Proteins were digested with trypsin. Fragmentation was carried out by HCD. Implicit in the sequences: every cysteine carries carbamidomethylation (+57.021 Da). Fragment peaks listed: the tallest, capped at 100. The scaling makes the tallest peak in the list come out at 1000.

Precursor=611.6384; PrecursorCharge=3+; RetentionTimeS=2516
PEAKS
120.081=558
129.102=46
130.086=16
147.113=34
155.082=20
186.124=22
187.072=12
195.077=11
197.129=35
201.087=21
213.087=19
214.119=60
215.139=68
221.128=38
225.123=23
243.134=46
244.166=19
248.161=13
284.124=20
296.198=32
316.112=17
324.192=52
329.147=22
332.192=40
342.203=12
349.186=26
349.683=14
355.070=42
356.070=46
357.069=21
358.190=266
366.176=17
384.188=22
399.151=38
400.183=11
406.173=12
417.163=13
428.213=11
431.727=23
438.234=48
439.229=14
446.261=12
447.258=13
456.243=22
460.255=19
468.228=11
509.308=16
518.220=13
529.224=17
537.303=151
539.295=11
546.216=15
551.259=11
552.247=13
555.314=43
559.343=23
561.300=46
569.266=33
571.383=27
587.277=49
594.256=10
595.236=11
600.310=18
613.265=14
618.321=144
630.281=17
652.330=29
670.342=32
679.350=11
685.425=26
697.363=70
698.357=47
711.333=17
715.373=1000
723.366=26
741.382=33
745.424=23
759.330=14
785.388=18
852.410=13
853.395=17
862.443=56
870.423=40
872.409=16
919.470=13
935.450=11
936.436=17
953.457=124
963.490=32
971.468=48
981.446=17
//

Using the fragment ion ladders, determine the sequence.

The precursor at m/z 611.6384, charge 3+, has a neutral mass of 1831.893 Da.

y series, C-terminal residue first, counted from water plus a proton (19.018):
y1 147.113: +128.095 = K
y3 332.192: +185.079 = tentatively A + N, or G + Q, order unknown
y4 460.255: +128.063 = Q
y5 561.300: +101.045 = T
y6 618.321: +57.021 = G
y7 715.373: +97.052 = P
y8 862.443: +147.070 = F
y9 963.490: +101.047 = T
Interval from the last y ion to the full peptide (MH+): 869.41 = residues left unassigned

Series: b; read from: N-terminus; start: a proton (1.007):
b2 243.134: +242.127 = tentatively E + L/I, or K + N, order unknown
b3 342.203: +99.069 = V
b4 456.243: +114.040 = N
b5 555.314: +99.071 = V
b6 670.342: +115.028 = D
b7 741.382: +71.040 = A
b8 870.423: +129.041 = E
b9 971.468: +101.045 = T

That gives <gap 242.127>VNVDAETFPGTQ<gap 185.079>K; these steps do not settle the rest.

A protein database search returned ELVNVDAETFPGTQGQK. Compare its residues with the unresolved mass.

Gap 242.127 -> EL (242.127)
Gap 185.079 -> GQ (185.080)
Calculated mass 1831.895 Da; observed 1831.893 Da.

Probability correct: 99%
Peak identities: y1 at 147.113, y3 at 332.192, y4 at 460.255, y5 at 561.300, y6 at 618.321, y7 at 715.373, y7²⁺ at 358.190, y8 at 862.443, y8²⁺ at 431.727, y9 at 963.490, b2 at 243.134, b3 at 342.203, b4 at 456.243, b5 at 555.314, b6 at 670.342, b7 at 741.382, b8 at 870.423, b9 at 971.468, y1-H2O at 129.102, y1-NH3 at 130.086, y6-H2O at 600.310, y7-H2O at 697.363, y7-H2O²⁺ at 349.186, b2-H2O at 225.123, b3-H2O at 324.192, b4-H2O at 438.234, b5-H2O at 537.303, b6-H2O at 652.330, b7-H2O at 723.366, b8-H2O at 852.410, b8-NH3 at 853.395, b9-H2O at 953.457, a2 at 215.139, internal PG at 155.082, internal VN-CO at 186.124, internal DA at 187.072, internal AE at 201.087, internal VN at 214.119, internal DAE at 316.112, internal NVD at 329.147, internal PGTQ at 384.188, internal NVDA at 400.183, internal DAET at 417.163, internal VNVD at 428.213, internal PGTQGQ at 569.266, imm F at 120.081